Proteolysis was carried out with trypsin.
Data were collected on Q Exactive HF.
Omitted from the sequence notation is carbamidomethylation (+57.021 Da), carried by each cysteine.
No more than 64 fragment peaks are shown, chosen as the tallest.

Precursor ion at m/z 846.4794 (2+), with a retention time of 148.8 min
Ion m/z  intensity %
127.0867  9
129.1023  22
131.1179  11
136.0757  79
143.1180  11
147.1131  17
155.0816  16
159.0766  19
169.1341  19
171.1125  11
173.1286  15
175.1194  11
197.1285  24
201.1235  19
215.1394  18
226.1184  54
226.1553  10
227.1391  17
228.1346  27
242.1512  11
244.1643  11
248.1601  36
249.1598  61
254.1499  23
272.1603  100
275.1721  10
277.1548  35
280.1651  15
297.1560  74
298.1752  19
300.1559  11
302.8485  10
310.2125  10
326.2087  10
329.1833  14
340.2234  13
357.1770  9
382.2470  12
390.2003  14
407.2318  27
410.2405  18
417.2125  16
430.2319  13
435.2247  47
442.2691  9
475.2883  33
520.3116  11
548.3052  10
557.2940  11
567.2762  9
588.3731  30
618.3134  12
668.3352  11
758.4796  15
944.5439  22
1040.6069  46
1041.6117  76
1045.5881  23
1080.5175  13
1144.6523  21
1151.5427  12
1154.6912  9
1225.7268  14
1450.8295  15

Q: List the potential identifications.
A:
- TGIYIVTGEGILNITK 0.99

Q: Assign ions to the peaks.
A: 272.1603: b3+ | 136.0757: imm Y | 435.2247: b4+ | 248.1601: y2+ | 475.2883: y4+ | 588.3731: y5+ | 407.2318: a4+ | 1045.5881: y10+ | 254.1499: b3-H2O+ | 129.1023: y1-H2O+ | 944.5439: y9+ | 1144.6523: y11+ | 159.0766: b2+ | 147.1131: y1+ | 417.2125: b4-H2O+ | 758.4796: y7+ | 329.1833: internal NIT | 520.3116: a5+ | 300.1559: internal EGI | 244.1643: a3+ | 548.3052: b5+ | 442.2691: internal LNIT | 357.1770: internal GEGI

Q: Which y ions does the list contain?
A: y1, y2, y4, y5, y7, y9, y10 and y11.

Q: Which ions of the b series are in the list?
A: b2, b3, b4 and b5.

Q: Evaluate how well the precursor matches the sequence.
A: m/z (calc) = 846.4825; error = -3.7 ppm.

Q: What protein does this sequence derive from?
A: Methionyl-tRNA formyltransferase (fmt, B4F1L6, Proteus mirabilis), residues 272 to 287.